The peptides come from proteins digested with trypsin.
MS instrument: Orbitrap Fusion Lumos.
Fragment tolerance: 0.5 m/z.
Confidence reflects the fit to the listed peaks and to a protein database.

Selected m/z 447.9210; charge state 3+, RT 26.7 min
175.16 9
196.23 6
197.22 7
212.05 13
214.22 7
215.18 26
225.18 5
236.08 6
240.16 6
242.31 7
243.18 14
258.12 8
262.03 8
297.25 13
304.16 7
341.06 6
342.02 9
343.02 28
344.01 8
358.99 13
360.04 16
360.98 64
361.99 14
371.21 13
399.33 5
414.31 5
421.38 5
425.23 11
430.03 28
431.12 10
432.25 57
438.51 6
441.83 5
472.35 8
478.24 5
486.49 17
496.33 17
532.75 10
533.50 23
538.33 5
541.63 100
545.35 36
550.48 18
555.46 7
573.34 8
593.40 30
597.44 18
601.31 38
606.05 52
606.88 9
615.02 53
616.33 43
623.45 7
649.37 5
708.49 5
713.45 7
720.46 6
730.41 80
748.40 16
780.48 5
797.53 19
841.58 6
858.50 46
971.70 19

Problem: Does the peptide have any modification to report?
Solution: No modifications to list.

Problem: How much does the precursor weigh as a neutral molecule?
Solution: It comes to 1340.741 Da, via (m/z − 1.00728) × 3.

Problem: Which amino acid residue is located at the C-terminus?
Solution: The residue is arginine (R).

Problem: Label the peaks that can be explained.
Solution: y1 (175.16), a2 (215.18), b2-H2O (225.18), b2 (243.18), y2 (304.16), b3 (371.21), b7++ (399.33), y3-H2O (414.31), y7++ (430.03), y3 (432.25), y8++ (486.49), y4 (545.35), y9++ (550.48), y10-H2O++ (606.05), y10++ (615.02), y5 (616.33), b6-H2O (708.49), y6 (730.41), b7-NH3 (780.48), b7 (797.53), y7 (858.50), y8 (971.70)

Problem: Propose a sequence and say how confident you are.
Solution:
1) LEQLKNALQER, probability 0.99

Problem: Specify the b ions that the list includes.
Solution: b2, b3 and b7.

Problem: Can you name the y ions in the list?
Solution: y1, y2, y3, y4, y5, y6, y7, y8, y9 and y10.

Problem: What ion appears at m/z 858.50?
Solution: m/z 858.50 is labelled y7, which refers to the last 7 residues (KNALQER), charge 1+.